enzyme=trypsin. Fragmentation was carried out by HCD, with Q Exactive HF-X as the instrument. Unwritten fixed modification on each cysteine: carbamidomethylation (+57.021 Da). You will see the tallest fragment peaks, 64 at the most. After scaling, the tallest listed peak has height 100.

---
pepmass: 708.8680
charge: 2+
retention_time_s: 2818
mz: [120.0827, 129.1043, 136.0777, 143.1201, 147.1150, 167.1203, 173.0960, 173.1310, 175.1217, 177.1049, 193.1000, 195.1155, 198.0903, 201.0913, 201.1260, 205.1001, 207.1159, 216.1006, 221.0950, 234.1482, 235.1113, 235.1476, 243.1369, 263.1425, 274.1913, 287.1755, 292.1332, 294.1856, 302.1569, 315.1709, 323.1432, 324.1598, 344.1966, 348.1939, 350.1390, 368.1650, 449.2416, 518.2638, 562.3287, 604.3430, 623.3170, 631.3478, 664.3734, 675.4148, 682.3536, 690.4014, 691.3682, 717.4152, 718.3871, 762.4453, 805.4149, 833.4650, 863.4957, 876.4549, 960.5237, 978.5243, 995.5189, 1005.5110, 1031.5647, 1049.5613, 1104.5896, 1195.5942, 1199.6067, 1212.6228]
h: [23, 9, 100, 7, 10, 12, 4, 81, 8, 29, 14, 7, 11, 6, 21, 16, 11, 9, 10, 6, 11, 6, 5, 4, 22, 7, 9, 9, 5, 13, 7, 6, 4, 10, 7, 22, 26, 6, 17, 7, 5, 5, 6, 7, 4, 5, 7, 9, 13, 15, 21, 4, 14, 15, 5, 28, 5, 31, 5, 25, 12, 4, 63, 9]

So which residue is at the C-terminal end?
K, lysine.

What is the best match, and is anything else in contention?
1) GFYADTSIITNSK, probability 99%

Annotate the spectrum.
  120.0827 F immonium
  129.1043 y1-H2O
  136.0777 Y immonium
  147.1150 y1
  177.1049 a2
  205.1001 b2
  234.1482 y2
  348.1939 y3
  350.1390 int. YAD
  368.1650 b3
  449.2416 y4
  562.3287 y5
  675.4148 y6
  762.4453 y7
  863.4957 y8
  978.5243 y9
  1049.5613 y10
  1195.5942 y11-NH3
  1212.6228 y11

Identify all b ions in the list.
b2 and b3.

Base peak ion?
The annotation at m/z 136.0777 is Y immonium, which stands for the immonium ion of tyrosine.